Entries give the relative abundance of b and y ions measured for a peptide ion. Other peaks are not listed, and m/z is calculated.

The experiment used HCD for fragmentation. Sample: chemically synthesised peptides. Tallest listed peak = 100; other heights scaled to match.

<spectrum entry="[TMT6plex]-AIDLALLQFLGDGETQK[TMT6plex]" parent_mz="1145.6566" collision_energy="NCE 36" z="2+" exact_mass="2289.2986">
<mz>301.207 376.276 414.291 504.334 529.318 605.382 642.402 713.440 791.446 826.524 906.473 939.608 963.494 1067.666 1076.578 1223.647 1351.706</mz>
<RelativeIntensity>41.0 61.0 17.0 22.0 100.0 24.0 36.0 80.0 59.0 66.0 7.0 26.0 28.0 17.0 20.0 18.0 13.0</RelativeIntensity>
<ann>"b1" "y1" "b2" "y2" "b3" "y3" "b4" "b5" "y5" "b6" "y6" "b7" "y7" "b8" "y8" "y9" "y10"</ann>
</spectrum>

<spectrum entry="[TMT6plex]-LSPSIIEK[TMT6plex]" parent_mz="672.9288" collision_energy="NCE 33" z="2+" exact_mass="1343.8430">
<mz>343.254 376.276 430.286 458.289 501.805 505.318 614.371 618.402 727.455 731.486 818.518 840.539 915.571 969.582 1002.603</mz>
<RelativeIntensity>82.0 100.0 86.0 4.0 5.0 29.0 9.0 32.0 18.0 7.0 7.0 12.0 63.0 26.0 49.0</RelativeIntensity>
<ann>"b1" "y1" "b2" "y6++" "y7++" "y2" "b4" "y3" "b5" "y4" "y5" "b6" "y6" "b7" "y7"</ann>
</spectrum>

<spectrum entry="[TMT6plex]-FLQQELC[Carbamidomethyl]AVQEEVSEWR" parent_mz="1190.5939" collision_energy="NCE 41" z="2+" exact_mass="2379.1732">
<mz>175.119 361.198 377.239 490.241 490.323 577.273 618.381 676.341 746.440 805.384 875.482 934.427 988.567 1062.485 1148.597 1161.553 1219.634 1232.591 1318.703 1392.621 1505.705 1634.748 1762.807</mz>
<RelativeIntensity>35.0 56.0 100.0 5.0 50.0 10.0 42.0 16.0 24.0 12.0 35.0 4.0 15.0 5.0 11.0 5.0 8.0 6.0 3.0 6.0 6.0 3.0 2.0</RelativeIntensity>
<ann>"y1" "y2" "b1" "y3" "b2" "y4" "b3" "y5" "b4" "y6" "b5" "y7" "b6" "y8" "b7" "y9" "b8" "y10" "b9" "y11" "y12" "y13" "y14"</ann>
</spectrum>

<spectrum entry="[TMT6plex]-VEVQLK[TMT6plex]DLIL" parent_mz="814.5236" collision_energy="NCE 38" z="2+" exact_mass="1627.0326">
<mz>329.239 458.281 473.297 557.350 578.379 635.892 685.408 692.434 748.976 798.492 830.555 943.639 1071.698 1170.766 1299.808</mz>
<RelativeIntensity>16.0 21.0 1.0 10.0 10.0 100.0 13.0 43.0 27.0 7.0 6.0 4.0 3.0 3.0 5.0</RelativeIntensity>
<ann>"b1" "b2" "y4" "b3" "b6++" "b7++" "b4" "b8++" "b9++" "b5" "y5" "y6" "y7" "y8" "y9"</ann>
</spectrum>

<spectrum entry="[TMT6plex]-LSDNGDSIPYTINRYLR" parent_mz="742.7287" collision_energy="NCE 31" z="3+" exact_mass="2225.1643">
<mz>175.119 288.203 343.254 430.286 451.266 468.275 545.313 598.333 654.875 659.356 698.391 721.410 784.415 831.405 841.436 888.460 898.950 918.437 935.542 942.466 969.992 1026.534 1031.521 1195.658</mz>
<RelativeIntensity>31.0 2.0 17.0 5.0 3.0 2.0 26.0 26.0 2.0 3.0 100.0 23.0 5.0 51.0 40.0 6.0 6.0 33.0 4.0 23.0 8.0 27.0 23.0 14.0</RelativeIntensity>
<ann>"y1" "y2" "b1" "b2" "y3" "y7++" "b3" "y9++" "y10++" "b4" "y11++" "y5" "y13++" "b6" "y14++" "b14++" "y15++" "b7" "y7" "y16++" "b15++" "b16++" "b8" "y9"</ann>
</spectrum>

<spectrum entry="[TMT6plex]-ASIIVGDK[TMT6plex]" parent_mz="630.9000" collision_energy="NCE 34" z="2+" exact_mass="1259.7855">
<mz>301.207 376.276 388.239 491.303 501.323 548.324 614.407 647.393 713.476 760.477 770.497 873.561 885.524 960.593</mz>
<RelativeIntensity>35.0 100.0 40.0 8.0 52.0 57.0 61.0 49.0 39.0 38.0 7.0 12.0 42.0 23.0</RelativeIntensity>
<ann>"b1" "y1" "b2" "y2" "b3" "y3" "b4" "y4" "b5" "y5" "b6" "y6" "b7" "y7"</ann>
</spectrum>

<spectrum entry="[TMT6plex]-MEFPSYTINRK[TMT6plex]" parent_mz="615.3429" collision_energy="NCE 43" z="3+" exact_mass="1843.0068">
<mz>266.692 323.714 361.211 376.276 380.256 430.779 490.253 512.311 532.377 555.827 604.353 637.322 646.420 677.888 734.374 734.876 759.504 821.406 860.552 984.470 1023.615 1085.517 1110.647 1198.602 1207.700 1354.768</mz>
<RelativeIntensity>3.0 3.0 40.0 57.0 4.0 4.0 100.0 4.0 4.0 3.0 34.0 79.0 2.0 20.0 6.0 2.0 4.0 32.0 7.0 7.0 4.0 5.0 5.0 3.0 21.0 3.0</RelativeIntensity>
<ann>"y2++" "y3++" "b1" "y1" "y4++" "y5++" "b2" "y6++" "y2" "y7++" "y8++" "b3" "y3" "y9++" "b4" "b10++" "y4" "b5" "y5" "b6" "y6" "b7" "y7" "b8" "y8" "y9"</ann>
</spectrum>

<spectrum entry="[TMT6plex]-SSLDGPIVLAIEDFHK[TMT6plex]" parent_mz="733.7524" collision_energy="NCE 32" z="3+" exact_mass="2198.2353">
<mz>257.171 330.705 376.276 388.219 404.234 452.740 509.282 513.335 517.318 544.801 601.343 632.345 650.877 660.403 689.367 775.430 784.456 898.511 899.504 904.473 912.491 998.572 1017.557 1088.594 1111.656 1182.693 1201.678 1295.777 1300.746 1424.820 1539.847 1686.915</mz>
<RelativeIntensity>37.1 31.4 71.4 22.9 2.9 22.9 31.4 80.0 8.6 25.7 20.0 42.8 8.6 48.6 65.7 60.0 8.6 5.7 100.0 82.8 5.7 71.4 54.3 48.6 22.9 25.7 25.7 5.7 5.7 2.9 8.6 2.9</RelativeIntensity>
<ann>"y2++" "y3++" "y1" "y4++" "b2" "y5++" "y6++" "y2" "b3" "y7++" "y8++" "b4" "y9++" "y3" "b5" "y4" "y12++" "y14++" "b7" "y5" "b15++" "b8" "y6" "y7" "b9" "b10" "y8" "b11" "y9" "b12" "b13" "b14"</ann>
</spectrum>

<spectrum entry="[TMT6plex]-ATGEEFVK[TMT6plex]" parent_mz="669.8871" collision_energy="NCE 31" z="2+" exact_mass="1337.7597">
<mz>301.207 376.276 402.255 459.276 475.344 588.319 622.413 717.362 751.455 864.430 880.498 937.519 963.498 1038.567</mz>
<RelativeIntensity>72.0 100.0 32.0 12.0 35.0 43.0 48.0 61.0 44.0 55.0 11.0 50.0 62.0 76.0</RelativeIntensity>
<ann>"b1" "y1" "b2" "b3" "y2" "b4" "y3" "b5" "y4" "b6" "y5" "y6" "b7" "y7"</ann>
</spectrum>

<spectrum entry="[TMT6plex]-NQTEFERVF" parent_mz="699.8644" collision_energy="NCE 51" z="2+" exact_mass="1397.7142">
<mz>166.086 265.155 344.213 421.256 472.272 550.298 573.319 697.367 702.362 849.430 978.473</mz>
<RelativeIntensity>17.0 6.0 100.0 22.0 96.0 16.0 67.0 8.0 92.0 11.0 10.0</RelativeIntensity>
<ann>"y1" "y2" "b1" "y3" "b2" "y4" "b3" "y5" "b4" "b5" "b6"</ann>
</spectrum>

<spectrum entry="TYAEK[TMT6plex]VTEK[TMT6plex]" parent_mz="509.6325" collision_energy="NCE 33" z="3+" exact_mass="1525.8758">
<mz>265.118 336.155 376.276 411.732 465.198 505.318 531.850 596.371 606.366 631.890 705.434 713.421 822.456</mz>
<RelativeIntensity>24.0 7.0 35.0 7.0 3.0 33.0 18.0 26.0 63.0 100.0 19.0 4.0 4.0</RelativeIntensity>
<ann>"b2" "b3" "y1" "b5++" "b4" "y2" "y5++" "y6++" "y3" "y7++" "y4" "y8++" "b5"</ann>
</spectrum>

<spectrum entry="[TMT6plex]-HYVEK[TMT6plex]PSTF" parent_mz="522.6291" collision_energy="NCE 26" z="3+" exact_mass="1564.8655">
<mz>166.086 267.134 315.184 367.229 379.705 451.219 530.292 558.334 629.361 650.377 700.901 808.477 937.519</mz>
<RelativeIntensity>9.0 6.0 3.0 8.0 6.0 24.0 9.0 100.0 4.0 12.0 9.0 8.0 6.0</RelativeIntensity>
<ann>"y1" "y2" "b3++" "b1" "b4++" "y4" "b2" "b5++" "b3" "b7++" "b8++" "y5" "y6"</ann>
</spectrum>

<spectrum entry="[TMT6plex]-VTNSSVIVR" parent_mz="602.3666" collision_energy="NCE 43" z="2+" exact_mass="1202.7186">
<mz>175.119 274.187 329.239 387.271 430.286 486.340 544.329 573.372 631.361 660.404 718.393 774.447 817.462 875.495 930.546</mz>
<RelativeIntensity>100.0 12.0 32.0 8.0 13.0 5.0 13.0 6.0 22.0 7.0 62.0 10.0 40.0 24.0 11.0</RelativeIntensity>
<ann>"y1" "y2" "b1" "y3" "b2" "y4" "b3" "y5" "b4" "y6" "b5" "y7" "b6" "y8" "b7"</ann>
</spectrum>

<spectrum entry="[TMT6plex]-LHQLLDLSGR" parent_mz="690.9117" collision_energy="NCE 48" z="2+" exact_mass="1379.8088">
<mz>175.119 232.140 319.172 343.254 432.257 475.287 480.313 547.283 608.372 660.367 721.456 773.452 834.540 901.510 949.567 1038.569</mz>
<RelativeIntensity>60.0 12.0 15.0 65.0 100.0 5.0 55.0 13.0 34.0 9.0 7.0 10.0 2.0 8.0 6.0 7.0</RelativeIntensity>
<ann>"y1" "y2" "y3" "b1" "y4" "b6++" "b2" "y5" "b3" "y6" "b4" "y7" "b5" "y8" "b6" "y9"</ann>
</spectrum>